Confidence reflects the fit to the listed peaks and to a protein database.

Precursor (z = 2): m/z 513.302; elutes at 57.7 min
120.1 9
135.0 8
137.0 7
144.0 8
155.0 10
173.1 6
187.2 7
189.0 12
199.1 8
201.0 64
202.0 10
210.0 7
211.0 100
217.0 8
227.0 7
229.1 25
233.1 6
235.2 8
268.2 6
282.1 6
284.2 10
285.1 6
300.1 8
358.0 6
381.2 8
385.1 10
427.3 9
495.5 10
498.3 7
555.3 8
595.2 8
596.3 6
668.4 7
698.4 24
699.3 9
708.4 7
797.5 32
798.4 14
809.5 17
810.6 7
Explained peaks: 155.0 [y1 +K[Label:13C(6)15N(2)]], 284.2 [y2 +E], 385.1 [y3 +T], 498.3 [y4 +I], 698.4 [y6 +SL], 797.5 [y7 +V], 229.1 [b2 +DI], 137.0 [y1-H2O], 211.0 [b2-H2O], 201.0 [a2], 300.1 [a3], 699.3 [y6+i], 798.4 [y7+i]
Likeliest peptide: DIVSLITEK[Label:13C(6)15N(2)] (prob. 99%)
PTMs: a heavy SILAC label on K9 | Chemical formula: C39[13C]6H80N8[15N]2O16 | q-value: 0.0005 | Protein match: Hydroxymethylpyrimidine/phosphomethylpyrimidine kinase THI20 (THI20, Q08224) | Protein positions: 141-149 | Species: Saccharomyces cerevisiae | Measured neutral mass: 1024.589 Da | Order not fixed by the main ion series: D1-I2, S4-L5

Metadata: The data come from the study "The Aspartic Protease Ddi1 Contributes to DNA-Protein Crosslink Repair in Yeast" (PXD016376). Sample source (organism): Saccharomyces cerevisiae. The sample: material: chromatin fraction. enzyme=trypsin. Run on Orbitrap Fusion, fragmented with HCD. Fragments were measured at unit resolution, so match them within 0.5 m/z.